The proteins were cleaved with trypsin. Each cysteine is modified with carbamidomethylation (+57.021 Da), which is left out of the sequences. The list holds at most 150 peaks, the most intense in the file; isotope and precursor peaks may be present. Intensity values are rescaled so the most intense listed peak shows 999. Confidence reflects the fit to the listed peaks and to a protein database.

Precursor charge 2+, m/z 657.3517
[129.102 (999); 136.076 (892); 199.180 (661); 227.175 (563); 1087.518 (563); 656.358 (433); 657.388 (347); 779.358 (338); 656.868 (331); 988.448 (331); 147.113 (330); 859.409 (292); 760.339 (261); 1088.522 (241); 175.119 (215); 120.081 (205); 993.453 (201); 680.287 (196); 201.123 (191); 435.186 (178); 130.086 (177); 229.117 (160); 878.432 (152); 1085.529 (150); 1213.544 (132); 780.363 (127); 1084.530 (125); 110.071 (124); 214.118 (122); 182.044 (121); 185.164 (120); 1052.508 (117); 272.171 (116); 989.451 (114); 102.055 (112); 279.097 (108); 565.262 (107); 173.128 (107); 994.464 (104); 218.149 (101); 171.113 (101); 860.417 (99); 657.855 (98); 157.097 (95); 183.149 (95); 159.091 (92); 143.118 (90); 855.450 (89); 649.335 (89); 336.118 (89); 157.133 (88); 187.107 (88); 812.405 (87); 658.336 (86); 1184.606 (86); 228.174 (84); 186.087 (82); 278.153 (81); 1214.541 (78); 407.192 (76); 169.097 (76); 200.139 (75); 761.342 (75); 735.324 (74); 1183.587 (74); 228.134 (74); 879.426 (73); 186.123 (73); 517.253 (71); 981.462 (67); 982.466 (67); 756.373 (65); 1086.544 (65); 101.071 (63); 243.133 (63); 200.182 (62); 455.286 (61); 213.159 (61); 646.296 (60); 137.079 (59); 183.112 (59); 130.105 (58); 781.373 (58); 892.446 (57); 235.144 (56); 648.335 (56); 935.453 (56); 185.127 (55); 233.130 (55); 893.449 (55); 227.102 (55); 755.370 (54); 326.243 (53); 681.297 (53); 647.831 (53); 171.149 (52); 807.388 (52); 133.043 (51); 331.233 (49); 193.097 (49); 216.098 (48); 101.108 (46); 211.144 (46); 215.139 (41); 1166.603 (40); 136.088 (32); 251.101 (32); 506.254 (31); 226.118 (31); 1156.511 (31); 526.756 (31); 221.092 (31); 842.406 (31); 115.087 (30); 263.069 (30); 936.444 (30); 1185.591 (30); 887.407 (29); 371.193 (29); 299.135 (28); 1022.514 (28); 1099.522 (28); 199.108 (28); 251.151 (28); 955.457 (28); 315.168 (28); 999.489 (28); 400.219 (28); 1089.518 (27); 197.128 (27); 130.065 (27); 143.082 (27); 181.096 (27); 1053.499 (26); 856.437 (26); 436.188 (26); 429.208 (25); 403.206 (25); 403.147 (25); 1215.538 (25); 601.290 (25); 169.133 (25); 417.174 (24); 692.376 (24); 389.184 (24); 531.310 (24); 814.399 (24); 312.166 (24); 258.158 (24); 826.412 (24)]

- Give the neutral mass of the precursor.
  Computed: 1312.689 Da. Method: (m/z − 1.00728) × 2.

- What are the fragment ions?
  y1 at 175.12; y2 at 272.17; y4 at 517.25; y5 at 646.30; y6 at 760.34; y7 at 859.41; y8 at 988.45; y9 at 1087.52; b2 at 227.18; b3 at 326.24; b4 at 455.29; a2 at 199.18; p-H2O++ at 648.34; immonium E at 102.06; a2 M+1 at 200.18; y6 M+1 at 761.34; y7 M+1 at 860.42; y8 M+1 at 989.45; y9 M+1 at 1088.52; y9 M+2 at 1089.52

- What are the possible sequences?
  {"IIVEVNENMPR": "very likely, 90%"}

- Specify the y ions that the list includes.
  y1, y2, y4, y5, y6, y7, y8 and y9.